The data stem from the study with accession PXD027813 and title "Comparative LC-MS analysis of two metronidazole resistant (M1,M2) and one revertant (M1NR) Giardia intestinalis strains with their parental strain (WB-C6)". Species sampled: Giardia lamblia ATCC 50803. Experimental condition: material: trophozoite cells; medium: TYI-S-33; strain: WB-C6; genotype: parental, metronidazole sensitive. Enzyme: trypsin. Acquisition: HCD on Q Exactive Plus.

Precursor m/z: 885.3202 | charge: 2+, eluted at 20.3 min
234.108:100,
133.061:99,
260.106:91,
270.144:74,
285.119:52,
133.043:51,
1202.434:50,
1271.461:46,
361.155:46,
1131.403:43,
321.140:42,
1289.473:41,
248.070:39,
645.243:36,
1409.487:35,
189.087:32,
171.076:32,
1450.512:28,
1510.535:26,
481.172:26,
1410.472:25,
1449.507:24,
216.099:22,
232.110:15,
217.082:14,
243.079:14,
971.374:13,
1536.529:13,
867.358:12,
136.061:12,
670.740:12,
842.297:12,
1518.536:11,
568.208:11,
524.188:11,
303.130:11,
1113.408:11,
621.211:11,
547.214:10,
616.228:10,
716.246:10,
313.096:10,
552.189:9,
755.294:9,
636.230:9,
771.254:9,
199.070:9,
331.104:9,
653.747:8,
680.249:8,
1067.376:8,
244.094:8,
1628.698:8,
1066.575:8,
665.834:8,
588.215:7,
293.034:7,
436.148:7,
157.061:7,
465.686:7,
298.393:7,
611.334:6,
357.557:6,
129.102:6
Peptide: VC(+57.02)TPC(+57.02)HESC(+57.02)ASC(+57.02)STN - firm, 99%
PTMs: carbamidomethylation on C2, carbamidomethylation on C5, carbamidomethylation on C9 and carbamidomethylation on C12
Molecular formula: C65H104N22O28S4
Calculated mass: 1768.6273 Da
Intensity explained: 72%
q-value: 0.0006
Specificity: one end was not made by the enzyme
Fragment assignments: Imm-C(cam) (133.04), y1 (133.06), internal-ST-H2O (171.08), internal-ST (189.09), y2-H2O (216.10), y2-NH3 (217.08), a2 (232.11), y2 (234.11), internal-SC(+57.02) (248.07), b2 (260.11), y3-H2O (303.13), y3 (321.14), b3 (361.16), internal-SC(+57.02)ST (436.15), y4 (481.17), y5 (568.21), b11-H2O++ (636.23), b11++ (645.24), b12-H2O++ (716.25), b6 (755.29), internal-PC(+57.02)HESC(+57.02) (771.25), b8 (971.37), b9-H2O (1113.41), b9 (1131.40), b10 (1202.43), b11-H2O (1271.46), b11 (1289.47), y12 (1409.49), b12 (1449.51), b12 isotope (1450.51), y13 (1510.54), b13-H2O (1518.54), b13 (1536.53)